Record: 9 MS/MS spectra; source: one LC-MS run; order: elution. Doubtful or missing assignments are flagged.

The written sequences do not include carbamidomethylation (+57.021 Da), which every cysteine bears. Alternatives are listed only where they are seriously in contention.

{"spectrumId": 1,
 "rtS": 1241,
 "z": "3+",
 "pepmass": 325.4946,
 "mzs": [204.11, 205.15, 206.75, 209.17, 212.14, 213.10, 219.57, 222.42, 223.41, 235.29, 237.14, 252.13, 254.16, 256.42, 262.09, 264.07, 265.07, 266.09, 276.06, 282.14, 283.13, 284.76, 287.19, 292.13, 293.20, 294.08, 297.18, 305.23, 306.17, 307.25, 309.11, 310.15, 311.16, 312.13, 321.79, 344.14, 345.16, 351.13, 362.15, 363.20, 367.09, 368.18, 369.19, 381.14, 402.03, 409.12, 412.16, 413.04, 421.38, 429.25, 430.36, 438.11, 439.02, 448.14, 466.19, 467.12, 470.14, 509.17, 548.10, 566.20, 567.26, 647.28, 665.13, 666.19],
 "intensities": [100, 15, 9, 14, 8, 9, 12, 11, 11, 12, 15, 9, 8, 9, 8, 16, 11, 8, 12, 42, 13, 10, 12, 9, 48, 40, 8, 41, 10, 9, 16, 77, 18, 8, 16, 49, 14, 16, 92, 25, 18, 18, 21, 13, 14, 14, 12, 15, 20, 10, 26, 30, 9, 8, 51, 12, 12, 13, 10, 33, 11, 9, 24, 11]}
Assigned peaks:
- y2 +GK, 204.11
- y3 +T, 305.23
- y4 +G, 362.15
- y5 +F, 509.17
- y6 +G, 566.20
- y9²⁺ +GHV, 430.36
- b3 +N[Deamidated]GH, 310.15
- b4 +V, 409.12
- b5 +G, 466.19
- a3, 282.14
- y4 iso1, 363.20
- b5 iso1, 467.12
- y6 iso1, 567.26
Candidate peptides:
1. N[Deamidated]GHVGFGTGK - 95%
Precursor mass error: +0.2 ppm
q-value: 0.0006
Organism: Bacillus subtilis
Measured neutral mass: 973.462 Da

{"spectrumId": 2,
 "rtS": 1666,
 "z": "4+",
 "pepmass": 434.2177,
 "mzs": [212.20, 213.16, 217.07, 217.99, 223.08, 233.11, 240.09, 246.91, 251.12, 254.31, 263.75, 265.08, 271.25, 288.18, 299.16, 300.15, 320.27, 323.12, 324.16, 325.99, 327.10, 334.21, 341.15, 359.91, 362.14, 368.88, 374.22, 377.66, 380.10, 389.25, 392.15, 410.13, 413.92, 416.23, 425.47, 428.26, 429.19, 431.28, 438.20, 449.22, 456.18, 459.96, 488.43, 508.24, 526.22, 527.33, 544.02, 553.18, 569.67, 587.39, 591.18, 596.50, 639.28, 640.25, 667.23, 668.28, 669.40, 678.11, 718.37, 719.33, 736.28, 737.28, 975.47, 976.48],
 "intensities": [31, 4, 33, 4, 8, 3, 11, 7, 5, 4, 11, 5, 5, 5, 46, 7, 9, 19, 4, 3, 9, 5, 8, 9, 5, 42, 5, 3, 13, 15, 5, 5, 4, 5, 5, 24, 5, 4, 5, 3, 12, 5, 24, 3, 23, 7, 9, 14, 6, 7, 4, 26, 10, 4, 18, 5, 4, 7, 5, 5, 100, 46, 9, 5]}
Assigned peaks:
- y2 +LR, 288.18
- y3 +T, 389.25
- y4 +H, 526.22
- y4²⁺, 263.75
- y5 +L, 639.28
- y5²⁺, 320.27
- y6 +P, 736.28
- y9 +GT[Dehydrated]V, 975.47
- y9²⁺, 488.43
- y10²⁺ +E, 553.18
- y11²⁺ +S, 596.50
- b2 +SE, 217.07
- b3 +Y, 380.10
- y4-H2O, 508.24
- y6-H2O, 718.37
- y6-NH3, 719.33
- y10³⁺ or y6²⁺, 368.88
- y4 iso1, 527.33
- y5 iso1, 640.25
- y6 iso1, 737.28
- y9 iso1, 976.48
Candidate peptides:
1. SEYYSEGT[Dehydrated]VPLHTLR - 85%
2. another sequence or form - 15%
Precursor mass error: -0.2 ppm
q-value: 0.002
Organism: Bacillus subtilis
Measured neutral mass: 1732.842 Da

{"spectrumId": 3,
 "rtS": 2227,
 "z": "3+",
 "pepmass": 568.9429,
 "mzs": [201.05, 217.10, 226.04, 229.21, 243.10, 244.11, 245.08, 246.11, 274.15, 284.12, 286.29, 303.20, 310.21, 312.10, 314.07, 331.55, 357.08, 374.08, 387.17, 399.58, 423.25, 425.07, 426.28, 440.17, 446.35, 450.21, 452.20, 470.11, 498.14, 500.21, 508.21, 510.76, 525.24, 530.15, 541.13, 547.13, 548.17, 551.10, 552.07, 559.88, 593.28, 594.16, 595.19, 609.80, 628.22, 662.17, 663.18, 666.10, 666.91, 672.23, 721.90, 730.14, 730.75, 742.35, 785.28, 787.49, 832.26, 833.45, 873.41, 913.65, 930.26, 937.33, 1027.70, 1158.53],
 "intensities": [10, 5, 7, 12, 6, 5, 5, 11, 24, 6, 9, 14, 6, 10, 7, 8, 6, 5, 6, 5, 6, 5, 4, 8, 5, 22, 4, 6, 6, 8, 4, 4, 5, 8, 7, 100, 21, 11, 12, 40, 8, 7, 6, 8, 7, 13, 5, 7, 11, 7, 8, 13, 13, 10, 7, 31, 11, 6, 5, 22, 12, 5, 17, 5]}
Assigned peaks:
- y2 +AR, 246.11
- y3 +G, 303.20
- y4 +F, 450.21
- y5 +P, 547.13
- y5²⁺, 274.15
- y6 +D, 662.17
- y6²⁺, 331.55
- y8 +GI, 832.26
- y11²⁺ +RDN[Deamidated], 609.80
- y14²⁺ +NQL, 787.49
- b3 +MNQ, 374.08
- b7, 873.41
- b8 +G, 930.26
- b10 +ID, 1158.53
- b11²⁺ +P, 628.22
- y5-NH3, 530.15
- b3-NH3, 357.08
- b4-NH3, 470.11
- y13²⁺ or b13²⁺, 730.75
- y5 iso1, 548.17
- y6 iso1, 663.18
- y8 iso1, 833.45
Candidate peptides:
1. MNQLRDN[Deamidated]GIDPFGAR - 75%
2. MNQLR[Deamidated]DNGIDPFGAR - 15%
Organism: Bacillus subtilis
Measured neutral mass: 1703.807 Da

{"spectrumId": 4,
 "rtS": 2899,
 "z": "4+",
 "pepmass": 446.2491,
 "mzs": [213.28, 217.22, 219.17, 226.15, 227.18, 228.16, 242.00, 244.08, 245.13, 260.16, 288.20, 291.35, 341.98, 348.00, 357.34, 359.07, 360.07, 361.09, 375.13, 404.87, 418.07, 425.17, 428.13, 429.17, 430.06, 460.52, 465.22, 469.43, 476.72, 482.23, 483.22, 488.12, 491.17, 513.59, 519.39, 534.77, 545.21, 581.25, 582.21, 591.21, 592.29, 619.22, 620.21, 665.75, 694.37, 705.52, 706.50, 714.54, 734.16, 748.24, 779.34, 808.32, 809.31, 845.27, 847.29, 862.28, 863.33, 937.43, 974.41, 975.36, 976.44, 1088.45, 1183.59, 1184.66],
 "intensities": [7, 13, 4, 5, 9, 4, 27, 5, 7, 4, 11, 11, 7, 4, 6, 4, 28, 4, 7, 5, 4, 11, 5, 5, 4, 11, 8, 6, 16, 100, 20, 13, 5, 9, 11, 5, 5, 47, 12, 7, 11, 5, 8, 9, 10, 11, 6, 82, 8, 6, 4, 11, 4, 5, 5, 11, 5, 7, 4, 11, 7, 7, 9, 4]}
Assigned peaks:
- y2 +IR, 288.20
- y3 +H, 425.17
- y3²⁺, 213.28
- y4 +G, 482.23
- y5 +V, 581.25
- y6 +L, 694.37
- y7 +N, 808.32
- y7²⁺, 404.87
- y8 +E, 937.43
- y8²⁺, 469.43
- y9²⁺ +M, 534.77
- y11²⁺ +FD, 665.75
- y12²⁺ +P, 714.54
- y12³⁺, 476.72
- y13³⁺ +K, 519.39
- b2 +IL, 227.18
- b7, 845.27
- b8 +E, 974.41
- b8²⁺, 488.12
- b9 +N, 1088.45
- y4-NH3, 465.22
- y12-H2O²⁺, 705.52
- y5²⁺ or b5-H2O²⁺, 291.35
- y10²⁺ or b10-H2O²⁺, 592.29
- y10 or b10-H2O, 1183.59
- y4 iso1, 483.22
- y5 iso1, 582.21
- y7 iso1, 809.31
Candidate peptides:
1. ILKPFDMENLVGHIR - 99%
Precursor mass error: +0.8 ppm
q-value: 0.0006
Organism: Bacillus subtilis
Measured neutral mass: 1780.967 Da
Termini: one end was not made by the enzyme

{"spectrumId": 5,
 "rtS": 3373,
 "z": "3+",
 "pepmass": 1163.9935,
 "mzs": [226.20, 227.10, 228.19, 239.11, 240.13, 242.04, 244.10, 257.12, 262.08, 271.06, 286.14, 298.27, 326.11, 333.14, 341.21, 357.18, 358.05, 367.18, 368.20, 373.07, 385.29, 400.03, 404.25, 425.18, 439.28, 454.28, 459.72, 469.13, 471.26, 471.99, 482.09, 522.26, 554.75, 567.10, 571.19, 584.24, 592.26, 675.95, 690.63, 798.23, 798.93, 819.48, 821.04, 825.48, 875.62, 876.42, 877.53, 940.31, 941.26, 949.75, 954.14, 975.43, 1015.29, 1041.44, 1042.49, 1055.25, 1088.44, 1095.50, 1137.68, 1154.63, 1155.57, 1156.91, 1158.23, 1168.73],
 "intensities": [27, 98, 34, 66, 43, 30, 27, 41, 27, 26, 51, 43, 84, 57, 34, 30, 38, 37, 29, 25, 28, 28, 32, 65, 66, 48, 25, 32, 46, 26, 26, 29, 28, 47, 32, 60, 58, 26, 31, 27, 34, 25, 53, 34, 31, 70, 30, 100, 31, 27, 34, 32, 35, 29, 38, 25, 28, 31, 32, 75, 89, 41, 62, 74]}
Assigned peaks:
- y2 +DK, 262.08
- y3 +A, 333.14
- y4 +A, 404.25
- y6 +TS, 592.26
- y9 +GGI, 819.48
- y10 +G, 876.42
- y11 +V, 975.43
- y12 +I, 1088.44
- y17²⁺, 821.04
- y21²⁺, 1055.25
- b3 +TAI, 286.14
- b4 +A, 357.18
- b6 +GG, 471.26
- b7 +I, 584.24
- b9 +KL, 825.48
- b11 +DT, 1041.44
- b12 +L, 1154.63
- y2-H2O, 244.10
- y10 iso1, 877.53
Candidate peptides:
1. TAIAGGIKLDTLPEVIQQKPDLVIVGGGITSAADK as its M+1 isotope - 60%
2. TAIAGGIKLDTLPEVIQ[Deamidated]QKPDLVIVGGGITSAADK - 20%
3. TAIAGGIKLDTLPEVIQQ[Deamidated]KPDLVIVGGGITSAADK - 15%
Organism: Bacillus subtilis
Measured neutral mass: 3488.959 Da (M+1 peak)

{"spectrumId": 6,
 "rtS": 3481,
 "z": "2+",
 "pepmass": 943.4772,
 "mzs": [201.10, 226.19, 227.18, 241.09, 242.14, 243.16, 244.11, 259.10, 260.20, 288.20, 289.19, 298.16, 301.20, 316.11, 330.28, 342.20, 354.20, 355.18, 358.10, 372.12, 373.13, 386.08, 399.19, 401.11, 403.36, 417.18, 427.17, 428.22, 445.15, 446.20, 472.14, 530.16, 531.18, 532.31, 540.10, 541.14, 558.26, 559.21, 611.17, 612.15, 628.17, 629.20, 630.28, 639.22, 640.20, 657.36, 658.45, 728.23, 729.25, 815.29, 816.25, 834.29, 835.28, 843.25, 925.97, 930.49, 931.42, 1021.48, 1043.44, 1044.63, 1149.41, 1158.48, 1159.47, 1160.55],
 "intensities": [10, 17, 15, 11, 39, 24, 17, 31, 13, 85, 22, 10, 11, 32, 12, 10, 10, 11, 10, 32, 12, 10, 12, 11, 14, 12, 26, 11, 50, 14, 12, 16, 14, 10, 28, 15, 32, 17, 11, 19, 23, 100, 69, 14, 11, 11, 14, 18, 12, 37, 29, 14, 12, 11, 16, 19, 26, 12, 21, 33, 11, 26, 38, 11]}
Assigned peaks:
- y2 +IR, 288.20
- y3 +N[Deamidated], 403.36
- y5 +PE, 629.20
- y7 +SV, 815.29
- y8 +D, 930.49
- y9 +L, 1043.44
- b3 +SVE, 316.11
- b4 +E, 445.15
- b5 +L, 558.26
- b6 +V, 657.36
- b8 +AD, 843.25
- y3-NH3, 386.08
- y5-H2O, 611.17
- y5-NH3, 612.15
- b3-H2O, 298.16
- b4-H2O, 427.17
- b5-H2O, 540.10
- b6-H2O, 639.22
- a4, 417.18
- a5, 530.16
- y6 or b7, 728.23
- y10 or b11, 1158.48
- b4 iso1, 446.20
Candidate peptides:
1. SVEELVADLDSVPEN[Deamidated]IR - 98%
Precursor mass error: +4.3 ppm
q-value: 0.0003
Organism: Bacillus subtilis
Measured neutral mass: 1884.940 Da

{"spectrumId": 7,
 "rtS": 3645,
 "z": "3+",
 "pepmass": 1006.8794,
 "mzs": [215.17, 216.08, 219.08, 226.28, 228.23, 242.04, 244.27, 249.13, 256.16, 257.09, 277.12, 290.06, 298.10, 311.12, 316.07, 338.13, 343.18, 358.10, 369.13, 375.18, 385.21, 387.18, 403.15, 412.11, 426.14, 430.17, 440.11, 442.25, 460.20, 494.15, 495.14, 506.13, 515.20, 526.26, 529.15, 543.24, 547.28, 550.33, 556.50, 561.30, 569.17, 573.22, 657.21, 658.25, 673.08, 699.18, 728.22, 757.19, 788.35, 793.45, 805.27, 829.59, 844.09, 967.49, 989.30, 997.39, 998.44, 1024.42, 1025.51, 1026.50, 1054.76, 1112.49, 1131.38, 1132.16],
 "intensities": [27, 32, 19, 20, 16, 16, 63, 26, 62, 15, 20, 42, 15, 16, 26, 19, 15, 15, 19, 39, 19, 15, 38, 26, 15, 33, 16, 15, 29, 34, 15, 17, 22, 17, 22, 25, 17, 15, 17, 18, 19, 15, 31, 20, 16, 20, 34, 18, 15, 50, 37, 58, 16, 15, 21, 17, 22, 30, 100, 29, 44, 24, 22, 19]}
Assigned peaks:
- y5, 515.20
- y10, 1024.42
- y15²⁺, 793.45
- y21²⁺, 1131.38
- b2 +TI, 215.17
- b3 +T, 316.07
- b4 +N, 430.17
- b5 +I, 543.24
- b19²⁺, 998.44
- b3-H2O, 298.10
- b4-H2O, 412.11
- b5-NH3, 526.26
Candidate peptides:
1. TITNIGSAGGQWFTPVINHPEVAILGIGR - 75%
2. another sequence or form - 25%
Measured neutral mass: 3017.616 Da

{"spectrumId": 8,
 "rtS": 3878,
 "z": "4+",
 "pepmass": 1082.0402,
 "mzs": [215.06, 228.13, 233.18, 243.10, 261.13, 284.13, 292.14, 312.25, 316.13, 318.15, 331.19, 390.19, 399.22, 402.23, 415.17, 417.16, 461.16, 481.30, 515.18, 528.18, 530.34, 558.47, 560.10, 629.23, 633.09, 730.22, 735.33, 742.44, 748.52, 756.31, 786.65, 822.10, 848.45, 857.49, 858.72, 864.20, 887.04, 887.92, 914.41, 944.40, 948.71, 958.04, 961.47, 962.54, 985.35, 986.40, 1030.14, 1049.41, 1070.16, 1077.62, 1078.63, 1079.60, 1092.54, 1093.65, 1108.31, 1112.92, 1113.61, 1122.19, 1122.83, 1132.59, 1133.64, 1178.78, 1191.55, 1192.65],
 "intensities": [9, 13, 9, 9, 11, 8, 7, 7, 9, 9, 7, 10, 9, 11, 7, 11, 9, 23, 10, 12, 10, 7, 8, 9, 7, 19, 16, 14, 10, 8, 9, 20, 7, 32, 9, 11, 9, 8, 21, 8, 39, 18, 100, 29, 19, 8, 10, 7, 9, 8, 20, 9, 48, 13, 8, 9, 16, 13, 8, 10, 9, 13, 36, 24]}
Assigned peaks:
- y3 +GVR, 331.19
- y4 +A, 402.23
- y5 +L, 515.18
- y7 +GY, 735.33
- y9 +PE, 961.47
- y9²⁺, 481.30
- y10 +M, 1092.54
- y11 +V, 1191.55
- b2 +EL, 243.10
- b14²⁺, 822.10
- b15²⁺ +A, 857.49
- b19²⁺, 1078.63
- b20²⁺ +S, 1122.19
- y9-NH3, 944.40
- a2, 215.06
- y9 iso1, 962.54
- y10 iso1, 1093.65
- y11 iso1, 1192.65
Candidate peptides:
1. ELAQLLEEHHEEIAALSIESM[Oxidation]VQGASGMIVMPEGYLAGVR as its M+1 isotope - 45%
2. ELAQLLEEHHEEIAALSIESMVQGASGM[Oxidation]IVMPEGYLAGVR as its M+1 isotope - 45%
3. another sequence or form - 10%
Organism: Bacillus subtilis
Measured neutral mass: 4324.132 Da (M+1 peak)

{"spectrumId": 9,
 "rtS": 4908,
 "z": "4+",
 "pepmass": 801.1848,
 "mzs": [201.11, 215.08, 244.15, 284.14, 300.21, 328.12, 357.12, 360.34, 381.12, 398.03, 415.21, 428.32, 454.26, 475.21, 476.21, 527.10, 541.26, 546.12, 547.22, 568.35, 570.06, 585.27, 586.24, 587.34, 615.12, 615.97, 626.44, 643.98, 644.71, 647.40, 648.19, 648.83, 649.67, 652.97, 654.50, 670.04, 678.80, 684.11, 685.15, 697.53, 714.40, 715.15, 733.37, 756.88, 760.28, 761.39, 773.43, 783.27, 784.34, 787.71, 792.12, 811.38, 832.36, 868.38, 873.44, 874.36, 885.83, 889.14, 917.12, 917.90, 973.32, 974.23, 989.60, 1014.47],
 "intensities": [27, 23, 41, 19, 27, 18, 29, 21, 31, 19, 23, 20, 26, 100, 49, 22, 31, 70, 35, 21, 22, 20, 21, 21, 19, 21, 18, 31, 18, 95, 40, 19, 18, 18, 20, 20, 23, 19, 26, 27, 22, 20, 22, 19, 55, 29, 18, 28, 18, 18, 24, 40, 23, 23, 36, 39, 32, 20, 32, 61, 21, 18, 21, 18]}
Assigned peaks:
- y2 +PK, 244.15
- y7, 773.43
- y17³⁺, 615.97
- b2 +SL, 201.11
- b3 +V, 300.21
- b9, 973.32
- b12²⁺ +VHF, 678.80
- b14²⁺ +HQ, 811.38
- b14³⁺, 541.26
- b16²⁺ +IV, 917.90
- b18²⁺ +PP, 1014.47
Candidate peptides:
1. SLVFAHGFNVHFHQIVPPADVDVFLVAPK as its M+1 isotope - 35%
2. SLVFAHGFNVHFHQIVPPAN[Deamidated]VDVFLVAPK as its M+1 isotope - 15%
3. SLVFAHGFN[Deamidated]VHFHQIVPPANVDVFLVAPK as its M+1 isotope - 10%
4. another sequence or form - 40%
Measured neutral mass: 3200.710 Da (M+1 peak)

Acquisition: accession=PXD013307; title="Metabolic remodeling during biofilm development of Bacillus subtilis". Sample from Bacillus subtilis subsp. subtilis NCIB 3610 = ATCC 6051 = DSM 10. The protease here was trypsin. Method used for fragmentation: HCD. Low-resolution MS/MS; allow 0.5 m/z on fragment masses.